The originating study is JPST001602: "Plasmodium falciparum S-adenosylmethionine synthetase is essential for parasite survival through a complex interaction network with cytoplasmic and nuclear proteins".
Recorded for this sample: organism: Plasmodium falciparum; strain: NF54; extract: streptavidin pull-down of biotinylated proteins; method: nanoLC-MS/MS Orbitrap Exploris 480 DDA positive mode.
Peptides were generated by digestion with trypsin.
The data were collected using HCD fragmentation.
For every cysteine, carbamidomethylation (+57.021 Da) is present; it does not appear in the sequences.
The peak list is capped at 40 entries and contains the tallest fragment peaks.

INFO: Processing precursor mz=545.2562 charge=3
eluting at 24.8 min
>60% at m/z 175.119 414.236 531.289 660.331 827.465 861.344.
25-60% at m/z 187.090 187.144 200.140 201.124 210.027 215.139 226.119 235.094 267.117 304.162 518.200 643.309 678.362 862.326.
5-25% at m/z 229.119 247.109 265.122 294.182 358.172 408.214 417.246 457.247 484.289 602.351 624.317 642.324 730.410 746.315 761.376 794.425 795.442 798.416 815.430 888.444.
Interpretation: KNDCLDDIENIER
Certainty: 99%
Mods: only the fixed ones
Elemental formula: C65H108N20O27S
Monoisotopic mass: 1632.7413 Da
Mass error: +3.3 ppm
Bond coverage: 9 of 12
Neutral mass: 1632.747 Da
Residues the ladder does not order: K1-D3, L5-D6
Peak assignments:
| m/z | ion |
|---|---|
| 175.119 | y1 |
| 201.124 | LD-CO internal |
| 226.119 | b2-NH3 |
| 229.119 | LD internal |
| 304.162 | y2 |
| 358.172 | b3 |
| 417.246 | y3 |
| 518.200 | b4 |
| 531.289 | y4 |
| 642.324 | y5-H2O |
| 643.309 | y5-NH3 |
| 660.331 | y5 |
| 746.315 | b6 |
| 861.344 | b7 |
| 888.444 | y7 |